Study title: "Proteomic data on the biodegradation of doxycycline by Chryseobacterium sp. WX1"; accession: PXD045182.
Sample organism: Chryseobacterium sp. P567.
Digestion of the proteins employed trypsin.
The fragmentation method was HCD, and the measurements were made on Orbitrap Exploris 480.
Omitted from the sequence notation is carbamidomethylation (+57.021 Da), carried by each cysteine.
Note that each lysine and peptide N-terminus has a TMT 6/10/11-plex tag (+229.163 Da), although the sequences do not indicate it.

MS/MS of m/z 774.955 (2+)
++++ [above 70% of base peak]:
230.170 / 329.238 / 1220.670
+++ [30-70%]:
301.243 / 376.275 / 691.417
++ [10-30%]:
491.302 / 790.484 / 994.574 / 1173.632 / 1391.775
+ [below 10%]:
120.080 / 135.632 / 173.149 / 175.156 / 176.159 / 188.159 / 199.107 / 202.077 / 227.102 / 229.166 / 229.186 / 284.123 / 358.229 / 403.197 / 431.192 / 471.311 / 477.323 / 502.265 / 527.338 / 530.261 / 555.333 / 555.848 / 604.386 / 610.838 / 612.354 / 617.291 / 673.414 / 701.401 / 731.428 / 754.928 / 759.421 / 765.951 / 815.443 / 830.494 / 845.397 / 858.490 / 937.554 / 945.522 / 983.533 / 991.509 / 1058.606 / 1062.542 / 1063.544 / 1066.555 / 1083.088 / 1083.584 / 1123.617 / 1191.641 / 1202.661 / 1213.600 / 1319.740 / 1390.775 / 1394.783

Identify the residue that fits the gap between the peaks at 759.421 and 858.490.
The peaks are 99.069 apart, matching valine (V) with residue mass 99.068.

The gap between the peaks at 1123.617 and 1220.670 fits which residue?
The spacing comes out at 97.053. That corresponds to proline (P), residue mass 97.053.

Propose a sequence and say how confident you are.
VPQ[Deamidated]GFVSLDK
Conf.: 99%

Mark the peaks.
Imm-F (120.080), int(PQ[Deamidated]-CO) (199.107), int(PQ[Deamidated]) (227.102), cleaved tag (230.170), int(PQ[Deamidated]G) (284.123), a_1 (301.243), b_1 (329.238), y_1 (376.275), int(PQ[Deamidated]GF) (431.192), y_2 (491.302), a_3 (527.338), int(PQ[Deamidated]GFV) (530.261), b_3 (555.333), y_3 (604.386), y_9²⁺ (610.838), b_4 (612.354), int(PQ[Deamidated]GFVS) (617.291), y_4 (691.417), a_5 (731.428), b_5 (759.421), p-H2O²⁺ (765.951), y_5 (790.484), a_6 (830.494), b_6 (858.490), y_6 (937.554), b_7 (945.522), y_7 (994.574), b_8 (1058.606), y_8 (1123.617), b_9 (1173.632), y_9-H2O (1202.661), y_9 (1220.670)

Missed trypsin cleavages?
Zero.

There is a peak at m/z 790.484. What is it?
That's y_5 at m/z 790.484, in other words the last 5 residues (VSLDK), charge 1+.

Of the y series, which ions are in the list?
y1, y2, y3, y4, y5, y6, y7, y8 and y9.